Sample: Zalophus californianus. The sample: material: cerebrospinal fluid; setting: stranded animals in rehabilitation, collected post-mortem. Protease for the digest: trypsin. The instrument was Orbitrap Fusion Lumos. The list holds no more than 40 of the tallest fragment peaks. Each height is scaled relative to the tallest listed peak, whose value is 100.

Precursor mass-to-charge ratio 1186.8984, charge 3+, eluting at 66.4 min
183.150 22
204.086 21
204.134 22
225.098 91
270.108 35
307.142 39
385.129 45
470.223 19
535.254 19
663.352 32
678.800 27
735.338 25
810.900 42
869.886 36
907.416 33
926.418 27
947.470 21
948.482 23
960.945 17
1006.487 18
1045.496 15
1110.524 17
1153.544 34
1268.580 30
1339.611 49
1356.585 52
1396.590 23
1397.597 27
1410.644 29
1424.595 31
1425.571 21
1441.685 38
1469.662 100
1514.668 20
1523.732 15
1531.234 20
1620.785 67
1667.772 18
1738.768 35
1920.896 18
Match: SHC(cam)LTEVERDELPGDLSPLAADFVEDKEVC(cam)K
How sure: 99%
Close rivals: none in contention
PTMs: carbamidomethylation on C3 and carbamidomethylation on C30
Monoisotopic mass: 3557.6654 Da
Precursor mass error: +2.2 ppm
Cleavages seen: 18 of 30
Organism: Zalophus californianus
Neutral mass: 3557.673 Da
Fragment ions: b12 1469.66; b2 225.10; y14 1620.79; b11 1356.59; y11 1339.61; b3 385.13; y14²⁺ 810.90; y2 307.14; b15²⁺ 869.89; int. PGD 270.11; b15 1738.77; y9 1153.54; y7 907.42; y5 663.35; y10 1268.58; y12 1410.64; b16²⁺ 926.42; b11²⁺ 678.80; b12²⁺ 735.34; y27²⁺ 1531.23; y4 535.25; int. PGDLS 470.22; y8 1006.49; y29²⁺ 1667.77; b17-H2O 1920.90; b20²⁺ 1110.52; b17-H2O²⁺ 960.95; y13 1523.73; y19²⁺ 1045.50